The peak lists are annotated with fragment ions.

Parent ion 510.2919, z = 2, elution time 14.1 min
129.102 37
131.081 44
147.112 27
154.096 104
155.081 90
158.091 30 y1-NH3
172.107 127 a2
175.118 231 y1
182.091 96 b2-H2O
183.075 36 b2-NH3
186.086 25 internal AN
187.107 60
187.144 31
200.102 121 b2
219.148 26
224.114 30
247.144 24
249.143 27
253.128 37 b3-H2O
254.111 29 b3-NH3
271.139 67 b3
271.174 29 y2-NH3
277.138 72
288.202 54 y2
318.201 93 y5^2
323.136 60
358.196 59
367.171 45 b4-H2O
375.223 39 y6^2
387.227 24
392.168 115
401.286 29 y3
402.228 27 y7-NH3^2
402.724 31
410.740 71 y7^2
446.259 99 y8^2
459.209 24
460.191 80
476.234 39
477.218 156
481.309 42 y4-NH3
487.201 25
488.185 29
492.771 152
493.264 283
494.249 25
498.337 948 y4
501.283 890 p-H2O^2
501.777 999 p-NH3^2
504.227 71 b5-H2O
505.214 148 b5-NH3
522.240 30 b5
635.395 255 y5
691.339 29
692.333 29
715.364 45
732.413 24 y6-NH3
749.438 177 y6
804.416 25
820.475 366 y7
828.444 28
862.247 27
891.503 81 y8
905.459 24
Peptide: QAANHPLLR - 0.99
Modifications: none | Chemical formula: C44H74N16O12 | Calculated mass: 1018.5672 Da | Matched intensity: 74% | Backbone bonds with an ion: 8 of 8 | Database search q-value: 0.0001 | Protein: SWI/SNF-related matrix-associated actin-dependent regulator of chromatin subfamily A containing DEAD/H box 1 homolog (smrd-1, G5EDG2) | Position in protein: 678-686 | Residues whose order the peaks leave open: none

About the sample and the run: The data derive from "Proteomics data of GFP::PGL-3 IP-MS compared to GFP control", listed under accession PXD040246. Organism(s): Caenorhabditis elegans. Immunoprecipitation-mass spectrometry was used to identify protein components of PGL granules in heat-stressed Caenorhabditis elegans embryos. GFP::PGL-3 was pulled down with GFP-Trap beads from extracts of embryos grown at 26 °C and compared with a GFP-only control pull-down. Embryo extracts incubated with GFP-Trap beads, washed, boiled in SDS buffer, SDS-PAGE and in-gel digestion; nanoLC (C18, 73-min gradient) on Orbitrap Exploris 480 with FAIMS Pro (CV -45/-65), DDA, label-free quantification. Conditions of this sample: material: embryos; treatment: heat stress (26 °C); extract: GFP-Trap immunoprecipitation. Peptides were produced with trypsin as the protease. Instrument: Orbitrap Exploris 480; fragmentation: HCD.